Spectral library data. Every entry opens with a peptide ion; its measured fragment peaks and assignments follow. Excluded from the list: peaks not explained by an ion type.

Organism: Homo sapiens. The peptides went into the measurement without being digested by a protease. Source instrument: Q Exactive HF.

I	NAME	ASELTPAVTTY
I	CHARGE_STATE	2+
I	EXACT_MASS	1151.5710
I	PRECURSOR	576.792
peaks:
mz[84.04]=13 "immonium E-H2O"
mz[86.10]=88 "immonium L/I"
mz[102.06]=37 "immonium E"
mz[131.08]=17 "a2"
mz[136.08]=58 "immonium Y"
mz[141.07]=22 "b2-H2O"
mz[159.08]=32 "b2"
mz[182.08]=100 "y1"
mz[265.12]=13 "y2-H2O"
mz[268.16]=48 "int(PAV)"
mz[270.11]=44 "b3-H2O"
mz[283.13]=74 "y2"
mz[288.12]=29 "b3"
mz[330.17]=11 "int(SEL)"
mz[369.21]=29 "int(TPAV)"
mz[401.20]=13 "b4"
mz[470.26]=13 "int(PAVTT)"
mz[484.24]=13 "b5-H2O"
mz[502.25]=16 "b5"
mz[651.33]=24 "y6"
ID confidence: 99%